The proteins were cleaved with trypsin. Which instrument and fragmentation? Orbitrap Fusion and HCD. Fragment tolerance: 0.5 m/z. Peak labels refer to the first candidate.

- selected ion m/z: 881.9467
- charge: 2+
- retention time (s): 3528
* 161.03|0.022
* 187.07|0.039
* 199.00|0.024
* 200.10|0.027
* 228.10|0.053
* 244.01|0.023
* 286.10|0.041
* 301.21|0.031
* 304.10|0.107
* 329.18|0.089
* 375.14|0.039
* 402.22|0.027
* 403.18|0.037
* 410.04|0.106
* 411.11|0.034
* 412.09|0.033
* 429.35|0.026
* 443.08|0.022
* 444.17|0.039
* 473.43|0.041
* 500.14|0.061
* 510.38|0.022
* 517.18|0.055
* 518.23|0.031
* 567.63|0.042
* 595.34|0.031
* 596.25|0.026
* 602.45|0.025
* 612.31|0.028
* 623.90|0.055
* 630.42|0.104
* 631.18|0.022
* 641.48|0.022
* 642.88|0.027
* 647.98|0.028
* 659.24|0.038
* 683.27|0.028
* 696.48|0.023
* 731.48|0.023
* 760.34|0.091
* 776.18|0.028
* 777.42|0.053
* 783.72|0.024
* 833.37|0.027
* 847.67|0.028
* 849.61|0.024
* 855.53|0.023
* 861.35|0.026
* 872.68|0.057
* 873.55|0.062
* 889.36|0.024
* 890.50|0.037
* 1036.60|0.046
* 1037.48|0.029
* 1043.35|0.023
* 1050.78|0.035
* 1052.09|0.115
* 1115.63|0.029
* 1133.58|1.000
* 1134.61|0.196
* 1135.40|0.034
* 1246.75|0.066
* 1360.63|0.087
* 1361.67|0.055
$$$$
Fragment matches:
a2	161.03
y2	244.01
b3-18	286.10
y3	301.21
b3	304.10
a4	375.14
y4	402.22
b4	403.18
y5	473.43
b5-17	500.14
b5	517.18
a6	602.45
b6-18	612.31
y12(2+)	623.90
b6	630.42
y7-18	641.48
y7	659.24
y8	760.34
y9-18	855.53
b8	890.50
y10	1036.60
y10 M+1	1037.48
y11-18	1115.63
y11	1133.58
y11 M+1	1134.61
y12	1246.75
y13	1360.63
Call: STDVNLPYITADATGPK
P(correct): 99%
Other contenders: -
Calculated monoisotopic mass: 1761.8785 Da
Backbone bonds with an ion: 12 of 16
Cleavage: one end was not made by the enzyme